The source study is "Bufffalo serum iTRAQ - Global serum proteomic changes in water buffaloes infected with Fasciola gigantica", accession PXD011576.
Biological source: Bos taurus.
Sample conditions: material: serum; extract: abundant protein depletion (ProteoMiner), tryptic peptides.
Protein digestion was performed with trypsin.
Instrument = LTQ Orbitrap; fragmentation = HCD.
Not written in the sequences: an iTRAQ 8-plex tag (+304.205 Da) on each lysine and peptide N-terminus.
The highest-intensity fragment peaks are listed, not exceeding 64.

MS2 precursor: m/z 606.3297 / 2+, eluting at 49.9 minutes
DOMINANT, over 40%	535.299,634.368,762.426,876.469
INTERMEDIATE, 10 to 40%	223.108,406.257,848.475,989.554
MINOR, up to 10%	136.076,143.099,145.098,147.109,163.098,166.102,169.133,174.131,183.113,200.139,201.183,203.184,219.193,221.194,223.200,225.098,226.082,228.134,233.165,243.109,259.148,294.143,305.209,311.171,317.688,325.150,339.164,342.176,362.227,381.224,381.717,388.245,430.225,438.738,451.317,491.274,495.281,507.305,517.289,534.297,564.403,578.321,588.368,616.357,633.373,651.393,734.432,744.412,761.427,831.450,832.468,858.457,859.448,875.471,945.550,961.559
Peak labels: y2 +FG (223.108), b1 +T (406.257), b2 +Q(+0.98) (535.299), b3 +V (634.368), b4 +Q (762.426), b5 +N (876.469), b6 +I (989.554), b2-18 (517.289), b3-18 (616.357), b4-18 (744.412), b5-18 (858.457), b5-17 (859.448), a2 (507.305), a4 (734.432), a5 (848.475), a6 (961.559), internal-VQ-28 (200.139), internal-VQ (228.134), internal-QN (243.109), internal-VQN (342.176), cleaved tag (305.209)
Sequence: TQ(+0.98)VQNIFG 0.99
Theoretical neutral mass: 1210.6501 Da
Error: -4.3 ppm
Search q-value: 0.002
Species: Bos taurus
Measured neutral mass: 1210.645 Da